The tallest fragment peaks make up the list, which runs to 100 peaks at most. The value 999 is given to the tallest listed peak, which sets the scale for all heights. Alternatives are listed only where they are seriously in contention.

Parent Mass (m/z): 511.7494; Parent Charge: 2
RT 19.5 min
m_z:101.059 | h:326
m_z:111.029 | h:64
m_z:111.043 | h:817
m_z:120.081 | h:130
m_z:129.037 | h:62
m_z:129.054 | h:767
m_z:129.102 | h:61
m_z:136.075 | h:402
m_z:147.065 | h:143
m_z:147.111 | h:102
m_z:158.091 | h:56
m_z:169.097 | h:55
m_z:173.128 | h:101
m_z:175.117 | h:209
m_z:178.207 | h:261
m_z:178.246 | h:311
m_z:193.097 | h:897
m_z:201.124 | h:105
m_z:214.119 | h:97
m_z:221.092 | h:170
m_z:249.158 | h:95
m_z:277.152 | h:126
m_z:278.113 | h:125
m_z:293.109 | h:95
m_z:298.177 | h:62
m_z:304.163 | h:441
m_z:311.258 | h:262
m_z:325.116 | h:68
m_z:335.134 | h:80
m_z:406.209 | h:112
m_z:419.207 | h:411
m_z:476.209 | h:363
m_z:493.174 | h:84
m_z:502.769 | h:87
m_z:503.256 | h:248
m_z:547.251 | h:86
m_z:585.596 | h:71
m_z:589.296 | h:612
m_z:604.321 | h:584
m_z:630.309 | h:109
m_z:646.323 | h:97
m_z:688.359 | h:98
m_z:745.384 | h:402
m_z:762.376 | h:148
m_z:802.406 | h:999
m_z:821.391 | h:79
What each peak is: y1 +R (175.117), y2 +E (304.163), y4 +GD (476.209), y5 +L (589.296), y6 +V (688.359), y7 +G (745.384), y8 +G (802.406), b2 +GY (221.092), b3 +G (278.113), b4 +G (335.134), y1-17 (158.091), a2 (193.097), int. GGV (214.119), imm Y (136.075)
Best candidate: GYGGVLGDER
Estimated confidence: firm, 99%
Modifications: none
Chemical formula: C43H67N13O16
Calculated monoisotopic mass: 1021.4829 Da
Protein: Uncharacterized protein (I4F81_007547, A0ACC3C5J2)
Precursor neutral mass: 1021.484 Da

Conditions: The biological source of the sample is Pyropia haitanensis. Recorded for this sample: material: thalli; treatment: desiccation to 5% relative water content. The enzyme used for digestion was trypsin. Peptides were fragmented with HCD and the spectra were recorded on Orbitrap Fusion Lumos.